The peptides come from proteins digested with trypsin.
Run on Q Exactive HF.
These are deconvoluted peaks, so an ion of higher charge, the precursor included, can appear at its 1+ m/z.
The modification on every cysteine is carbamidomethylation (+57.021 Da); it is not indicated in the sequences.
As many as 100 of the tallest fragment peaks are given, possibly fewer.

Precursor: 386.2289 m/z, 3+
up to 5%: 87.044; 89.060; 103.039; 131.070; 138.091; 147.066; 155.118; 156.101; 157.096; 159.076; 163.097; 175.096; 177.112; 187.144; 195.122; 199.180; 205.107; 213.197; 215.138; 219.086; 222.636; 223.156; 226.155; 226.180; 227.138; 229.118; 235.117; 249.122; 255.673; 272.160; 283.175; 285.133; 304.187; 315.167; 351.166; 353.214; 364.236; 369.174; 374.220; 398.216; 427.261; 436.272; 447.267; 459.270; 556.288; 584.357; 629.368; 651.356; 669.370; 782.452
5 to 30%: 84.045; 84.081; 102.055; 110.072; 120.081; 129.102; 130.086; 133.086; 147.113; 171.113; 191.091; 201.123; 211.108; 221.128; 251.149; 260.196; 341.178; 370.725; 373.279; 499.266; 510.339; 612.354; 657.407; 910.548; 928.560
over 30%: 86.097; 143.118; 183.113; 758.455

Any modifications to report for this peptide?
No, nothing to report.

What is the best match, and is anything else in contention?
EVGLTFHLLK (99%)

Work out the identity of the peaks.
- 84.045: immonium E-H2O
- 84.081: immonium K-NH3
- 86.097: immonium L/I
- 102.055: a1
- 110.072: immonium H
- 120.081: immonium F
- 129.102: y1-H2O
- 130.086: y1-NH3
- 143.118: internal GL-CO
- 147.113: y1
- 157.096: internal VG
- 171.113: internal GL
- 187.144: y3++
- 201.123: a2
- 211.108: b2-H2O
- 215.138: internal LT
- 221.128: internal TF-CO
- 223.156: internal HL-CO
- 229.118: b2
- 249.122: internal TF
- 251.149: internal HL
- 255.673: y4++
- 260.196: y2
- 272.160: internal GLT
- 285.133: internal FH
- 364.236: internal HLL
- 370.725: y6-H2O++
- 373.279: y3
- 398.216: internal FHL
- 436.272: y7++
- 499.266: internal LTFH
- 510.339: y4
- 657.407: y5
- 758.455: y6
- 910.548: y8-H2O
- 928.560: y8

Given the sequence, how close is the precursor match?
Theoretical m/z 386.2290; mass error -0.3 ppm.

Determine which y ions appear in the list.
y1, y2, y3, y4, y5, y6, y7 and y8.

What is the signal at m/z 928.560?
Identity of m/z 928.560: y8 - the last 8 residues (GLTFHLLK), charge 1+.

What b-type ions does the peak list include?
b2.